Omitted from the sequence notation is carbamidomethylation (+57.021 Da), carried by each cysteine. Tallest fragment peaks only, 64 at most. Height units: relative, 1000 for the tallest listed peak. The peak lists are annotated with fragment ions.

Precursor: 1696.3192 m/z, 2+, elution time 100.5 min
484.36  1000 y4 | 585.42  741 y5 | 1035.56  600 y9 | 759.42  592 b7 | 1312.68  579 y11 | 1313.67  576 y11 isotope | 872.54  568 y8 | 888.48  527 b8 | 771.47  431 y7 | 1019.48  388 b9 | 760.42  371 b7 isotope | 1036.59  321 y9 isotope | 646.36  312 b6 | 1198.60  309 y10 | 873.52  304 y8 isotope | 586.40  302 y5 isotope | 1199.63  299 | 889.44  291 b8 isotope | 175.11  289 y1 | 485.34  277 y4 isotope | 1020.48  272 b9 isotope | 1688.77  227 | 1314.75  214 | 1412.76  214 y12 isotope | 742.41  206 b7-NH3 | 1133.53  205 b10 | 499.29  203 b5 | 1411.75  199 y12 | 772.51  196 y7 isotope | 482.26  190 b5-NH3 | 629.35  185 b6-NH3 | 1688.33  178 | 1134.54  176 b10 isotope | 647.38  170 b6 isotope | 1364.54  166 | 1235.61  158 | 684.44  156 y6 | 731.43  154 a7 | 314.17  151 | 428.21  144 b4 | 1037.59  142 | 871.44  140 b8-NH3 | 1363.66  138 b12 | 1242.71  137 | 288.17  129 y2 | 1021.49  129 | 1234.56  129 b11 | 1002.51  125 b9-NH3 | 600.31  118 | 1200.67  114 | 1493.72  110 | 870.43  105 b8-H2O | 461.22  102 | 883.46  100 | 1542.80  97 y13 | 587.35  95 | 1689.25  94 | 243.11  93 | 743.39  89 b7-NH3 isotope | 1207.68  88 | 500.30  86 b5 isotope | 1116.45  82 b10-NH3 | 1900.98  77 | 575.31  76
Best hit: GKNQAFIEMNTEEAANTMVNYYTSVTPVLR (confidence 99%)
Theoretical neutral mass: 3390.6224 Da
Bond coverage: 21 of 29
From protein: Polypyrimidine tract-binding protein 1 (PTBP1, P26599)
Location: 93-122
Observed mass: 3390.624 Da

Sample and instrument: Taxon: Homo sapiens. The digestion used trypsin. The instrument in this experiment was Orbitrap Fusion Lumos; ions were fragmented by HCD. Low-resolution MS/MS; allow 0.5 m/z on fragment masses.